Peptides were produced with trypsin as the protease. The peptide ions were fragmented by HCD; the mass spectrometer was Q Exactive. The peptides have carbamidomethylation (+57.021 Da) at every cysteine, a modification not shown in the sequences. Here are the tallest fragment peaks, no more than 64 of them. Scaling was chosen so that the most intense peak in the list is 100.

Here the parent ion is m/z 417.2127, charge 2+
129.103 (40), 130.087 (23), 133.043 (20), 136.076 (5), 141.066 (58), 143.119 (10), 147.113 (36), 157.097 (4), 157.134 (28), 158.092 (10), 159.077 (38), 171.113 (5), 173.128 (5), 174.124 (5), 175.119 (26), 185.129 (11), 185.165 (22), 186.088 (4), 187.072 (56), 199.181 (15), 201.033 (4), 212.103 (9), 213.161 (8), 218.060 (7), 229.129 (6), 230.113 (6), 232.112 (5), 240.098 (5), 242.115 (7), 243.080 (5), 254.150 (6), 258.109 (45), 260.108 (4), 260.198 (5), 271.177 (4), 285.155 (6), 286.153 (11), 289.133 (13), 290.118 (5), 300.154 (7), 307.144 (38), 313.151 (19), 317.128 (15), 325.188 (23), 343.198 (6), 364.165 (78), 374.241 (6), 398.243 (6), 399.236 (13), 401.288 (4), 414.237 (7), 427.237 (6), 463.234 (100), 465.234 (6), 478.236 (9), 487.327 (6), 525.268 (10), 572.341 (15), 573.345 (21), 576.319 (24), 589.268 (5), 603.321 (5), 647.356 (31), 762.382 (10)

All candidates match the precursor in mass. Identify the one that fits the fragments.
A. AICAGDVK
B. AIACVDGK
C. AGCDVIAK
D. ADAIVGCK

The answer is D, ADAIVGCK. b and y ions matched to peaks: 3 for A, 3 for B, 2 for C and 9 for D.

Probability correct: 0.99
Peak labels: 129.103: y1-H2O, 130.087: y1-NH3, 133.043: imm. C(cam), 147.113: y1, 157.097: int(VG), 157.134: int(AI-CO), 159.077: a2, 185.129: int(AI), 185.165: int(IV-CO), 187.072: b2, 213.161: int(IV), 218.060: int(GC), 230.113: a3, 240.098: b3-H2O, 258.109: b3, 289.133: y2-H2O, 290.118: y2-NH3, 300.154: int(DAI), 307.144: y2, 317.128: int(VGC), 364.165: y3, 463.234: y4, 576.319: y5, 647.356: y6, 762.382: y7